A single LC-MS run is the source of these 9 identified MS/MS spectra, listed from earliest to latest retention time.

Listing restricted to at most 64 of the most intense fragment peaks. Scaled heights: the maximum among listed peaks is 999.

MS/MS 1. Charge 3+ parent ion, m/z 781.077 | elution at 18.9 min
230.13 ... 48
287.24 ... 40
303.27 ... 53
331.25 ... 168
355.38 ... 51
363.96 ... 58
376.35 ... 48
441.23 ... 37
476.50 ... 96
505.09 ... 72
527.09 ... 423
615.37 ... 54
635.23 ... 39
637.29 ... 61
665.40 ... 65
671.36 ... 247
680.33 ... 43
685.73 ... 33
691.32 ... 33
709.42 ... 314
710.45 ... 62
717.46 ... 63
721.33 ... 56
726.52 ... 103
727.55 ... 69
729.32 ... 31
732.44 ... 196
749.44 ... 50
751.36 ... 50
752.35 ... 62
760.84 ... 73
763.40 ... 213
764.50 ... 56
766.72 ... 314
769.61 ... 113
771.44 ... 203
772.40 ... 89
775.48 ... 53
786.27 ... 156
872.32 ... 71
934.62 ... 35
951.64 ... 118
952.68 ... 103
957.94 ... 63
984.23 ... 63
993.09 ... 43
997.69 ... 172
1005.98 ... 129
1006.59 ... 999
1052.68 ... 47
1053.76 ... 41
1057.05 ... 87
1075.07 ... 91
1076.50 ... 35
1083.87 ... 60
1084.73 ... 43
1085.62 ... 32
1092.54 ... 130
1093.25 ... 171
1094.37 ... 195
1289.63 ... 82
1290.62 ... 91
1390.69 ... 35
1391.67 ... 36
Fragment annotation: y1 +K(tmt) (376.35); y4 +PPR (726.52); y4(2+) (363.96); y6 +PQ (951.64); y6(2+) (476.50); y7 +T (1052.68); y7(2+) (527.09); y13(2+) (786.27); y18(2+) (1005.98); y18(3+) (671.36); b1 +(tmt)-T (331.25); b6 (771.44); b12 (1289.63); b13 +T (1390.69); y4-NH3 (709.42); y6-NH3 (934.62); a1 (303.27); y4-NH3+i (710.45); b6+i (772.40); b13+i (1391.67)
Candidates, best first: {"(tmt)-TPGNGDGGSTSETPQPPRK(tmt)": "confident"}
Bond coverage: 6 of 18
Source protein: Mortality factor 4-like protein 1 (MORF4L1, Q9UBU8)
Neutral mass: 2340.209 Da

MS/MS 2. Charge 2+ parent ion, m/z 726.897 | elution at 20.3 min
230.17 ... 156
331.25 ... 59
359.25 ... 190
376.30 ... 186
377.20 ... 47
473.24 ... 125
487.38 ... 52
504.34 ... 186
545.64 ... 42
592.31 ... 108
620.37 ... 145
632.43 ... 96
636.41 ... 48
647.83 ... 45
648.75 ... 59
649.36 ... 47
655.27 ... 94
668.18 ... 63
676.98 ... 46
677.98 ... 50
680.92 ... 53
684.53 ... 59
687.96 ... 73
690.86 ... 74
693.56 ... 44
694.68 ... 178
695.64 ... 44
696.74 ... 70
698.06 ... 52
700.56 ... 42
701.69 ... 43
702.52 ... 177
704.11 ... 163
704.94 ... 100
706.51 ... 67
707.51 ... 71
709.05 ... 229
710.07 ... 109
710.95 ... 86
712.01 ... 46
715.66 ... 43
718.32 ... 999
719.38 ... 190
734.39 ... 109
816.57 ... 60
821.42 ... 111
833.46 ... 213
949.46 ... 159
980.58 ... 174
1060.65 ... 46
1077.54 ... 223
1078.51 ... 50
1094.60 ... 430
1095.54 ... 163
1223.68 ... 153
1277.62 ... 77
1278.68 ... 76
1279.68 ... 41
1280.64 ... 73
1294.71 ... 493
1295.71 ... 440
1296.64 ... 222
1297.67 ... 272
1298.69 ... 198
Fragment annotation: y1 +K(tmt) (376.30); y2 +Q (504.34); y3 +Q (632.43); y5 +NS (833.46); y6 +F (980.58); y7 +N (1094.60); b1 +(tmt)-E (359.25); b2 +N (473.24); b3 +F (620.37); b4 +N (734.39); b5 +S (821.42); b6 +Q (949.46); b7 +Q (1077.54); y2-NH3 (487.38); b7-NH3 (1060.65); a1 (331.25); a3 (592.31); precursor-H2O(2+) (718.32); y1+i (377.20); b7+i (1078.51); y7+i (1095.54)
Candidates, best first: {"(tmt)-ENFNSQQK(tmt)": "confident"}
Bond coverage: 7 of 7
Source protein: Endoribonuclease Dicer (DICER1, Q9UPY3)
Neutral mass: 1451.779 Da

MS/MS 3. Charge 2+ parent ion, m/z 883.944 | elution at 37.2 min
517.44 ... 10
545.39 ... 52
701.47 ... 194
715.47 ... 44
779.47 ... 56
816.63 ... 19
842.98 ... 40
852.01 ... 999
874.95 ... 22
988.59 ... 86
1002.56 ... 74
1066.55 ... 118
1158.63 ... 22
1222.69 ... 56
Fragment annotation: y5 (545.39); y7 +GV (701.47); y10 +TAD (988.59); b3 +(tmt)-SSL (517.44); b5 +M(ox)D (779.47); b8 +TAD (1066.55); b10 +GV (1222.69); precursor-H2O(2+) (874.95)
Candidates, best first: {"(tmt)-SSLM(ox)DTADGVPVSSR": "probable"}
Bond coverage: 4 of 14
Source protein: Disco-interacting protein 2 homolog B (DIP2B, Q9P265)
Neutral mass: 1765.873 Da

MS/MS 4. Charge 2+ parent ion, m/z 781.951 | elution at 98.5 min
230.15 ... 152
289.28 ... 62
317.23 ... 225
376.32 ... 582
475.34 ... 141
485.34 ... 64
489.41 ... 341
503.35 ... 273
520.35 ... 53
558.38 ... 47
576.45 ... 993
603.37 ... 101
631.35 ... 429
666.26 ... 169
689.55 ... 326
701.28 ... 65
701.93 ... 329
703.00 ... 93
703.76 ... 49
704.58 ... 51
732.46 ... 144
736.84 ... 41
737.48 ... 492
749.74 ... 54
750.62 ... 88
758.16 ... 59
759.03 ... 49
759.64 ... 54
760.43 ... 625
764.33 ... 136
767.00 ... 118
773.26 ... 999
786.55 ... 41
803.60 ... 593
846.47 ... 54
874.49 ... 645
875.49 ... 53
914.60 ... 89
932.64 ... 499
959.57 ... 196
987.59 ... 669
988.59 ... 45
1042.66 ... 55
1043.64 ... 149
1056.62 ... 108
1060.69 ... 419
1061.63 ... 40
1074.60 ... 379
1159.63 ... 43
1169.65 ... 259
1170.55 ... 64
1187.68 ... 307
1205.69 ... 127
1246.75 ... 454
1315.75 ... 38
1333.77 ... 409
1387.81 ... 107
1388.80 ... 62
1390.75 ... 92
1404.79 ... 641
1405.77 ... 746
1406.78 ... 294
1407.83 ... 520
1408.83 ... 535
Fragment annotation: y1 +K(tmt) (376.32); y2 +L (489.41); y3 +S (576.45); y4 +I (689.55); y5 +N (803.60); y6 +E (932.64); y7 +Q (1060.69); y8 +W (1246.75); b1 +(tmt)-S (317.23); b2 +W (503.35); b3 +Q (631.35); b4 +E (760.43); b5 +N (874.49); b6 +I (987.59); b7 +S (1074.60); b8 +L (1187.68); y3-H2O (558.38); y5-NH3 (786.55); y6-H2O (914.60); y7-H2O (1042.66); y7-NH3 (1043.64); b2-H2O (485.34); b7-H2O (1056.62); b8-H2O (1169.65); a1 (289.28); a2 (475.34); a3 (603.37); a4 (732.46); a5 (846.47); a6 (959.57); a8 (1159.63); precursor-H2O(2+) (773.26); b5+i (875.49); b6+i (988.59); y7+i (1061.63); b8-H2O+i (1170.55)
Candidates, best first: {"(tmt)-SWQENISLK(tmt)": "confident"}
Bond coverage: 8 of 8
Source protein: DNA-binding protein SMUBP-2 (IGHMBP2, P38935)
Neutral mass: 1561.887 Da

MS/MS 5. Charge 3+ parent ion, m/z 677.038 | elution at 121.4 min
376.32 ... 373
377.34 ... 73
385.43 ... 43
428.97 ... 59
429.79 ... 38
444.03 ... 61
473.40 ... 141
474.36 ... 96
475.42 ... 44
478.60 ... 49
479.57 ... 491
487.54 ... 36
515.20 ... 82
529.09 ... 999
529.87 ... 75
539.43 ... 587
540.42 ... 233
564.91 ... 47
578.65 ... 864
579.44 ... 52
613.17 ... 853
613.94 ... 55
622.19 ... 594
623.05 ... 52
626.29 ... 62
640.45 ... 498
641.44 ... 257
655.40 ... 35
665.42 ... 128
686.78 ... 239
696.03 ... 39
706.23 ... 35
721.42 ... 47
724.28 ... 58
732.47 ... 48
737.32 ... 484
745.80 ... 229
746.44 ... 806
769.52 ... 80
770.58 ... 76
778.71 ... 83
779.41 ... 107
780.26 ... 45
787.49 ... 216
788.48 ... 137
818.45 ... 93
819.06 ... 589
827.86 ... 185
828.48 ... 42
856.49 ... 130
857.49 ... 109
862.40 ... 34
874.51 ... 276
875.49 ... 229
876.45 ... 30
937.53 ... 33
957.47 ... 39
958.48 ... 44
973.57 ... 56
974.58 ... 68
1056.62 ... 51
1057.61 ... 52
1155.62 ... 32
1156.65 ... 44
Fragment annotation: y1 +K(tmt) (376.32); y2 +Y (539.43); y3 +T (640.45); y4 +F (787.49); y5 +S (874.51); y6 +V (973.57); y6(2+) (487.54); b3 +(tmt)-HVC(cam) (626.29); b6 +PYA (957.47); b6(2+) (479.57); b7 +V (1056.62); b7(2+) (529.09); b8 +V (1155.62); b8(2+) (578.65); b9(2+) +S (622.19); b11(2+) +FT (745.80); b12(2+) +Y (827.86); y4-H2O (769.52); y5-H2O (856.49); b12-H2O(2+) (818.45); y1+i (377.34); y2+i (540.42); y3+i (641.44); y4+i (788.48)
Candidates, best first: {"(tmt)-HVC(cam)PYAVVSFTYK(tmt)": "confident"}
Bond coverage: 8 of 12
Source protein: Protein TASOR (TASOR, Q9UK61)
Neutral mass: 2028.092 Da

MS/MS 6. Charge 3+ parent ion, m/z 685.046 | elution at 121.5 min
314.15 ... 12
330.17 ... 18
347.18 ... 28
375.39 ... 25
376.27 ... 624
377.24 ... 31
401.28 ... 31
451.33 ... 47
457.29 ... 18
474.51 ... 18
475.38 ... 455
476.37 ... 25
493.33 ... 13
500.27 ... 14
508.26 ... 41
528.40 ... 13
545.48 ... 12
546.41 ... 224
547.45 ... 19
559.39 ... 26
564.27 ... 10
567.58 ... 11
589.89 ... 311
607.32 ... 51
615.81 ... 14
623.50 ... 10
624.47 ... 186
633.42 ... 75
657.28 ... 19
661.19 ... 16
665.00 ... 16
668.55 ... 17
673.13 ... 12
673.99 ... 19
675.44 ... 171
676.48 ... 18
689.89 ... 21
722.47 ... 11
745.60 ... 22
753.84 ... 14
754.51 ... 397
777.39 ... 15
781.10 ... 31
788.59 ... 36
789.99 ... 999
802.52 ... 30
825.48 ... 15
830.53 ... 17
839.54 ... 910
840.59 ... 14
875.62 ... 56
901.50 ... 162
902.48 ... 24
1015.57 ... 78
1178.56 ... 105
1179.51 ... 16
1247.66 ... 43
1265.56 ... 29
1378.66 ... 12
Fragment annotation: y1 +K(tmt) (376.27); y2 +V (475.38); y3 +A (546.41); y4 +E (675.44); y5 +L (788.59); y6 +S (875.62); b3 +(tmt)-SEI (559.39); b5 +QD (802.52); b6 +V (901.50); b6(2+) (451.33); b7 +N (1015.57); b7(2+) (508.26); b8 +Y (1178.56); b8(2+) (589.89); b9 +S (1265.56); b9(2+) (633.42); b10(2+) +L (689.89); b11(2+) +E (754.51); b12(2+) +A (789.99); b13(2+) +V (839.54); b9-H2O (1247.66); b9-H2O(2+) (624.47); b11-H2O(2+) (745.60); b12-H2O(2+) (781.10); y1+i (377.24); y2+i (476.37); y3+i (547.45); y4+i (676.48); b6+i (902.48); b8+i (1179.51)
Candidates, best first: {"(tmt)-SEIQDVNYSLEAVK(tmt)": "confident"}
Bond coverage: 10 of 13
Source protein: E3 ubiquitin-protein ligase TRIM4 (TRIM4, Q9C037)
Neutral mass: 2052.116 Da

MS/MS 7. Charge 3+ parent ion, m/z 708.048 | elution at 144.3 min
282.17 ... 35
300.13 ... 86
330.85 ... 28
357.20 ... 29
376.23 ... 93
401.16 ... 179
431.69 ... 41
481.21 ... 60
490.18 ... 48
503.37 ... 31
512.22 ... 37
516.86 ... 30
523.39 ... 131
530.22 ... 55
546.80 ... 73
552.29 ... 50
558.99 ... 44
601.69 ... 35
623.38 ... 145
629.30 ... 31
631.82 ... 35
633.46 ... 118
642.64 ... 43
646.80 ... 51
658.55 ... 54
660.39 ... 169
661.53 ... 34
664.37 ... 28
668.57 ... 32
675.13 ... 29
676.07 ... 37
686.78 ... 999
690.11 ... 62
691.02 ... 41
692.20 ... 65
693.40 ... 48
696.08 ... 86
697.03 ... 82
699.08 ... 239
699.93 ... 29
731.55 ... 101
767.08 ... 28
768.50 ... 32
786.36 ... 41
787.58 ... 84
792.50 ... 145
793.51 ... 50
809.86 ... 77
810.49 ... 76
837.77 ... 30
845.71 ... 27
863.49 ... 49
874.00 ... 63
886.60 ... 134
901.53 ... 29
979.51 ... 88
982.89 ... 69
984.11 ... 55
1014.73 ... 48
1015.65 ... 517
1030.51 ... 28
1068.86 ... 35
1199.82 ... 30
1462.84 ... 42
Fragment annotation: y1 +K(tmt) (376.23); y2 +F (523.39); y3 +H (660.39); y3(2+) (330.85); y4 +A (731.55); y6 +AV (901.53); y7 +E (1030.51); b4 (664.37); b7 +ESV (979.51); b8(2+) +I (546.80); b12 (1462.84); y3+i (661.53)
Candidates, best first: {"(tmt)-ETGM(ox)ESVIEAVAHFK(tmt)": "probable"}
Bond coverage: 8 of 14
Source protein: E3 ubiquitin-protein ligase UBR2 (UBR2, Q8IWV8)
Neutral mass: 2121.122 Da

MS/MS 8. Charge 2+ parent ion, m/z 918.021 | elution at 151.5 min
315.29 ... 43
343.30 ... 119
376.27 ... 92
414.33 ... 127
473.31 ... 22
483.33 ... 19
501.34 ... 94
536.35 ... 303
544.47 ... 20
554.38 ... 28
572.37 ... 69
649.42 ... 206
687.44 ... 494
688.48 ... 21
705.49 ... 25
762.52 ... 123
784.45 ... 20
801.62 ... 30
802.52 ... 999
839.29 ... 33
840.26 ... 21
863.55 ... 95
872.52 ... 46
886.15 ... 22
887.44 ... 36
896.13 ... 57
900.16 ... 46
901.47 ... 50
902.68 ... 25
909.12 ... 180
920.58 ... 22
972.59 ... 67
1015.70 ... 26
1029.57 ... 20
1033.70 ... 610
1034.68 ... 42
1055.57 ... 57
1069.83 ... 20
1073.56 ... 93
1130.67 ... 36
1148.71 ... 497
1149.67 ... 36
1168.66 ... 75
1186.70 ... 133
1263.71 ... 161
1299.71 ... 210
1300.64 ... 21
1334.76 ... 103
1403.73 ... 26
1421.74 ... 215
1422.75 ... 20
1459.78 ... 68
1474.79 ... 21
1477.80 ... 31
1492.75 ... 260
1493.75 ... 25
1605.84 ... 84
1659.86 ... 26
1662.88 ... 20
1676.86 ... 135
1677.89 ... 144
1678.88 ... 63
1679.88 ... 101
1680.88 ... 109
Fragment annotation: y1 +K(tmt) (376.27); y2 +C(cam) (536.35); y3 +I (649.42); y4 +L (762.52); y5 +T (863.55); y6 +G (920.58); y7 +I (1033.70); y8 +D (1148.71); y9 +D (1263.71); y10 +A (1334.76); y11 +S (1421.74); y12 +A (1492.75); b1 +(tmt)-L (343.30); b2 +A (414.33); b3 +S (501.34); b4 +A (572.37); b5 +D (687.44); b6 +D (802.52); b8 +IG (972.59); b9 +T (1073.56); b10 +L (1186.70); b11 +I (1299.71); b12 +C(cam) (1459.78); y7-H2O (1015.70); y8-H2O (1130.67); y11-H2O (1403.73); y12-H2O (1474.79); b3-H2O (483.33); b4-H2O (554.38); b6-H2O (784.45); b9-H2O (1055.57); b10-H2O (1168.66); a1 (315.29); a3 (473.31); a4 (544.47); precursor-H2O(2+) (909.12); b5+i (688.48); y7+i (1034.68); y8+i (1149.67); b11+i (1300.64); y11+i (1422.75); y12+i (1493.75)
Candidates, best first: {"(tmt)-LASADDIGTLIC(cam)K(tmt)": "confident"}
Bond coverage: 12 of 12
Source protein: Nucleosome-remodeling factor subunit BPTF (BPTF, Q12830)
Neutral mass: 1834.027 Da

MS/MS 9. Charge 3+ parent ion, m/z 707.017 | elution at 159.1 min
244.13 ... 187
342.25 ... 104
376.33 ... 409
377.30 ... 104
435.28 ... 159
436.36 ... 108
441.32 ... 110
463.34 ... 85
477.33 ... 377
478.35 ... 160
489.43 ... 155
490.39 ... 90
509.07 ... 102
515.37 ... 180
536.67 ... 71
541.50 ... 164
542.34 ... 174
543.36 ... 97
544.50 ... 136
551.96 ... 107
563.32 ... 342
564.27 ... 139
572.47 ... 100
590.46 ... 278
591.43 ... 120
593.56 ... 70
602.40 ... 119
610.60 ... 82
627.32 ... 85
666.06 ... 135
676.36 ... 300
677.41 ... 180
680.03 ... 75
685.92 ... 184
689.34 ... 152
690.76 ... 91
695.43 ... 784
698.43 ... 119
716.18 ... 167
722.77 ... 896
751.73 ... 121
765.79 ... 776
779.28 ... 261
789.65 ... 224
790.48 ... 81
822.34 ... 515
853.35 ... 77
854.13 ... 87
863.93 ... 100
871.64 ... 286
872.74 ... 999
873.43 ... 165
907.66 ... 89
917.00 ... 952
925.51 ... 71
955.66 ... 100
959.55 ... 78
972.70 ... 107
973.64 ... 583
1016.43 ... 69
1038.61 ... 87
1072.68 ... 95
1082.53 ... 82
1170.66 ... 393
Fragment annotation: y3 +M(ox)IR (435.28); y4 +Q (563.32); y5 +L (676.36); y6 +L (789.65); b3 +(tmt)-GDL (515.37); b7 (1016.43); b8(2+) +A (544.50); b10(2+) +DQ (666.06); b11(2+) +L (722.77); b12(2+) +L (779.28); y4+i (564.27); y6+i (790.48)
Candidates, best first: {"(tmt)-GDLPDC(cam)EADQLLQM(ox)IR": "probable"}
Bond coverage: 7 of 15
Source protein: Ataxin-3 (ATXN3, P54252)
Neutral mass: 2118.029 Da

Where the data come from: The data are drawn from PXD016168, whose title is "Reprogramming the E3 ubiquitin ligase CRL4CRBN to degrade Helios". Source species: Homo sapiens. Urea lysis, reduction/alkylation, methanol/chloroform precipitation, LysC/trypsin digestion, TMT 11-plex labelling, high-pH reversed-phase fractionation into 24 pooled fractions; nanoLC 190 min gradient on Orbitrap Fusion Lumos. Conditions of this sample: run type: fraction series; strain: Jurkat; material: cells; health: T-cell acute lymphoblastic leukemia cell line; time: 4 hours; tmt channels: vehicle (DMSO) x3, ALV1 1 µM, ALV2 1 µM; fraction: 9. Digestion of the proteins employed trypsin. Instrument: Orbitrap Fusion Lumos, CID. MS2 resolution: low (0.5 m/z tolerance).